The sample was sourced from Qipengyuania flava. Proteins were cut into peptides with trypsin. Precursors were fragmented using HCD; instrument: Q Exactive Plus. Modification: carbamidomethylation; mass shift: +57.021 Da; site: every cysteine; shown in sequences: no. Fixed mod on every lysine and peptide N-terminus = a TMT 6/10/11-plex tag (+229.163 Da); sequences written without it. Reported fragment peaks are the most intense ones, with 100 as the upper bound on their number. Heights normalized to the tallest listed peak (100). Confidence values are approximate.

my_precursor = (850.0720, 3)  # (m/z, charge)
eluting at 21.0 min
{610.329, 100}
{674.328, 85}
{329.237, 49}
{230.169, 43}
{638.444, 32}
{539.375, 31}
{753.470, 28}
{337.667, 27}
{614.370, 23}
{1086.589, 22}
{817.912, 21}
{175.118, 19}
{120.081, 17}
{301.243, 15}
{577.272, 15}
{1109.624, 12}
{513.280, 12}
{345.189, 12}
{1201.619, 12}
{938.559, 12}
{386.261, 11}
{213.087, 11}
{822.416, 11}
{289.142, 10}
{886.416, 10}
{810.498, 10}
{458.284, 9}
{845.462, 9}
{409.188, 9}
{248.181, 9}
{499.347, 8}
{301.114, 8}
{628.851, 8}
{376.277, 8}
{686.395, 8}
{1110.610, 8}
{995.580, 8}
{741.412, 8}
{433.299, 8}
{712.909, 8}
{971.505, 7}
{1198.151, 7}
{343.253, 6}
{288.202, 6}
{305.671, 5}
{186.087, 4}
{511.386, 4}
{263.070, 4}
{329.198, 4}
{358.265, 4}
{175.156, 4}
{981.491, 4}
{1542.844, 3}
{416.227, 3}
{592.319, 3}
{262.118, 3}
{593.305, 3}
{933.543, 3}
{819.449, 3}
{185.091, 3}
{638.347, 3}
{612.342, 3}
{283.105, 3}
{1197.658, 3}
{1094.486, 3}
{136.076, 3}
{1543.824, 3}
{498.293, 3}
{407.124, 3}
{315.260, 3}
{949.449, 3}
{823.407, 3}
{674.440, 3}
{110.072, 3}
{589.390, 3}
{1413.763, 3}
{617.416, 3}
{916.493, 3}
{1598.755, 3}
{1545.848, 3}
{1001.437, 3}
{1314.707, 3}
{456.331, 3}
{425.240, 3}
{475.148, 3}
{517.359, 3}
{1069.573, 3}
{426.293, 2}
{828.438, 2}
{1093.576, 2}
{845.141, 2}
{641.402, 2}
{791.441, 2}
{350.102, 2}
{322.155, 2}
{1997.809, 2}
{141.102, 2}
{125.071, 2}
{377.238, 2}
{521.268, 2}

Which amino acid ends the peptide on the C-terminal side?
Residue: arginine (R).

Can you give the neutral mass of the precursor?
Mass (neutral) 2547.194 Da, computed as (m/z − 1.00728) × 3.

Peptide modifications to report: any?
Yes. Modification(s): oxidation on M13 and oxidation on M21.

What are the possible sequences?
VPLVDGQGNFGSM(+15.99)DPDPPASM(+15.99)R [almost certain]

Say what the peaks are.
immonium F: 120.08
y1: 175.12
int(DP-CO): 185.09
int(GQ): 186.09
int(DP): 213.09
cleaved tag: 230.17
int(NF): 262.12
int(M(+15.99)D): 263.07
y5²⁺: 289.14
int(DGQ): 301.11
a1: 301.24
y6-CH4SO²⁺: 305.67
y2: 322.16
b1: 329.24
y6²⁺: 337.67
y3-CH4SO: 345.19
int(SM(+15.99)D): 350.10
int(GSM(+15.99)D): 407.12
y3: 409.19
y4-CH4SO: 416.23
int(PLVD): 425.24
b2: 426.29
int(M(+15.99)DPD): 475.15
a3: 511.39
y5-CH4SO: 513.28
b3: 539.38
y5: 577.27
y6-CH4SO: 610.33
b4: 638.44
y6: 674.33
b5: 753.47
b6: 810.50
y8-CH4SO: 822.42
y8: 886.42
b7: 938.56
b8: 995.58
y9: 1001.44
b9: 1109.62

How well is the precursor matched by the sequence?
The error is +0.2 ppm, given a calculated m/z of 850.0718.

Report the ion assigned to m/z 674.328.
Peak m/z 674.328 -> y6: the last 6 residues (PPASMR), charge 1+.